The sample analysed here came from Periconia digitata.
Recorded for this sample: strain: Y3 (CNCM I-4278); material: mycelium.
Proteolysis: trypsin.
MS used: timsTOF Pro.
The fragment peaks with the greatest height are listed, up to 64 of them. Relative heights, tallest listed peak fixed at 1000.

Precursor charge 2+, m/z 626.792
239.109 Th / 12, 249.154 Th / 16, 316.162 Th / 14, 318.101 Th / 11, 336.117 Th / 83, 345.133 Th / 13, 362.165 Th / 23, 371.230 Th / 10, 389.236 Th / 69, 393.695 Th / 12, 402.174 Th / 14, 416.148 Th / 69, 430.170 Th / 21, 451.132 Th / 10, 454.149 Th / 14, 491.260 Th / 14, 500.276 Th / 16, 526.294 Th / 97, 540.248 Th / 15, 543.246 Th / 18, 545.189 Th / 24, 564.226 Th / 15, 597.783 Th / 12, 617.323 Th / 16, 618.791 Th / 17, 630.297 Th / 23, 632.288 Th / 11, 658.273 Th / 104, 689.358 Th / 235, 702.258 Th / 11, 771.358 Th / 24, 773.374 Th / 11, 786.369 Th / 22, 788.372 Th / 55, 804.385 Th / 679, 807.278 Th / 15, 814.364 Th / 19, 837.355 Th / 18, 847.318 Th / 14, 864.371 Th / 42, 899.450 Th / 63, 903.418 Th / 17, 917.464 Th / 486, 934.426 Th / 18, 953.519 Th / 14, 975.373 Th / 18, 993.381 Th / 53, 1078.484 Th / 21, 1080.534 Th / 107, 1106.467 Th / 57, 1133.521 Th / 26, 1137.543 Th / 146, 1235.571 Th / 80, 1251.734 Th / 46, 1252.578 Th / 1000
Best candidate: DGYIDYHELK - almost certain, 99%
Modified residues: none | Share of listed intensity explained: 78% | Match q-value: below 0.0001 | Order taken from the database: none
Assigned peaks:
239.109 Th / 12 (?), 249.154 Th / 16 (?), 316.162 Th / 14 (?), 318.101 Th / 11 (b3-H2O+), 336.117 Th / 83 (b3+), 345.133 Th / 13 (?), 362.165 Th / 23 (?), 371.230 Th / 10 (y3-H2O+), 389.236 Th / 69 (y3+), 393.695 Th / 12 (y6-H2O++), 402.174 Th / 14 (?), 416.148 Th / 69 (?), 430.170 Th / 21 (internal YHE), 451.132 Th / 10 (?), 454.149 Th / 14 (?), 491.260 Th / 14 (?), 500.276 Th / 16 (?), 526.294 Th / 97 (y4+), 540.248 Th / 15 (?), 543.246 Th / 18 (?), 545.189 Th / 24 (?), 564.226 Th / 15 (b5+), 597.783 Th / 12 (?), 617.323 Th / 16 (?), 618.791 Th / 17 (?), 630.297 Th / 23 (?), 632.288 Th / 11 (?), 658.273 Th / 104 (?), 689.358 Th / 235 (y5+), 702.258 Th / 11 (?), 771.358 Th / 24 (?), 773.374 Th / 11 (?), 786.369 Th / 22 (y6-H2O+), 788.372 Th / 55 (?), 804.385 Th / 679 (y6+), 807.278 Th / 15 (?), 814.364 Th / 19 (?), 837.355 Th / 18 (?), 847.318 Th / 14 (?), 864.371 Th / 42 (?), 899.450 Th / 63 (y7-H2O+), 903.418 Th / 17 (?), 917.464 Th / 486 (y7+), 934.426 Th / 18 (?), 953.519 Th / 14 (?), 975.373 Th / 18 (b8-H2O+), 993.381 Th / 53 (b8+), 1078.484 Th / 21 (?), 1080.534 Th / 107 (y8+), 1106.467 Th / 57 (b9+), 1133.521 Th / 26 (?), 1137.543 Th / 146 (y9+), 1235.571 Th / 80 (?), 1251.734 Th / 46 (?), 1252.578 Th / 1000 (prec+)